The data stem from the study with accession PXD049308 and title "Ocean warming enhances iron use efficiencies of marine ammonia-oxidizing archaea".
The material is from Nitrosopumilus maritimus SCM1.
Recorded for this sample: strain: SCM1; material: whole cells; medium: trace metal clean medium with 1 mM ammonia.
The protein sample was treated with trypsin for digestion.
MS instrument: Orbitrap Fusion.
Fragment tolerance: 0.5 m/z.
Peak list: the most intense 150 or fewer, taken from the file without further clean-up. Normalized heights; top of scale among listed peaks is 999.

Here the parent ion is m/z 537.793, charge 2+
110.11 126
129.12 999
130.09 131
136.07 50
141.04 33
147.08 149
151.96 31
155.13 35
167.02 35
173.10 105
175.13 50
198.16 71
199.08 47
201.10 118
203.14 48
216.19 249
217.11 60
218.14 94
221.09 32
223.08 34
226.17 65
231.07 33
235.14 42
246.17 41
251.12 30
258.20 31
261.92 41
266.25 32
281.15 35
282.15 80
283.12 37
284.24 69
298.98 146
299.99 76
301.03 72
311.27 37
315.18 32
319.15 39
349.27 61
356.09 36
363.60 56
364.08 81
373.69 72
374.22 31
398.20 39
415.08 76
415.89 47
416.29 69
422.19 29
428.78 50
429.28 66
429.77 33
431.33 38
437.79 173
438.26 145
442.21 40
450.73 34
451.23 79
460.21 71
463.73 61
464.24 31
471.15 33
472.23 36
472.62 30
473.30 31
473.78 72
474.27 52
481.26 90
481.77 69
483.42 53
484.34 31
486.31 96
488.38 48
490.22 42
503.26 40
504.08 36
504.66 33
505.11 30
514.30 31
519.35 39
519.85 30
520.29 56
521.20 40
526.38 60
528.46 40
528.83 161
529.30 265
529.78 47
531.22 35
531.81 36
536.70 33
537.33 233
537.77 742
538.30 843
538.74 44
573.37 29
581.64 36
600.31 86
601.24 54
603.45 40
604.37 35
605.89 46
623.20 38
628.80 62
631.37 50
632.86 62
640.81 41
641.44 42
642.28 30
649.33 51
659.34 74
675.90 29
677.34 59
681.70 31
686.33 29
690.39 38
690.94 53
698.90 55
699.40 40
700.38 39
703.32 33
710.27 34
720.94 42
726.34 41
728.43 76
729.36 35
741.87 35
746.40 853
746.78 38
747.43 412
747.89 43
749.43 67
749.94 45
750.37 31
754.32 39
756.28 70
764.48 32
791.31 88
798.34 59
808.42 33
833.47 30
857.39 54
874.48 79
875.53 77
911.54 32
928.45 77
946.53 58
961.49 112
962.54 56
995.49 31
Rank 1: LSKPYHMAK
Probability correct: 99%
Modified residues: none | Chemical formula: C49H79N13O12S | Monoisotopic mass: 1073.5692 Da | Backbone bonds with an ion: 8 of 8 | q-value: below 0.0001 | Measured neutral mass: 1073.571 Da | Order taken from the database: none
Annotation:
- y1, 147.08
- y2, 218.14
- y3, 349.27
- y4, 486.31
- y5, 649.33
- y6, 746.40
- y7, 874.48
- y7^2, 437.79
- y8, 961.49
- y8^2, 481.26
- b2, 201.10
- b6, 726.34
- b8, 928.45
- y1-H2O, 129.12
- a2, 173.10
- precursor-H2O^2, 528.83
- imm(H), 110.11
- imm(Y), 136.07
- y8 13C, 962.54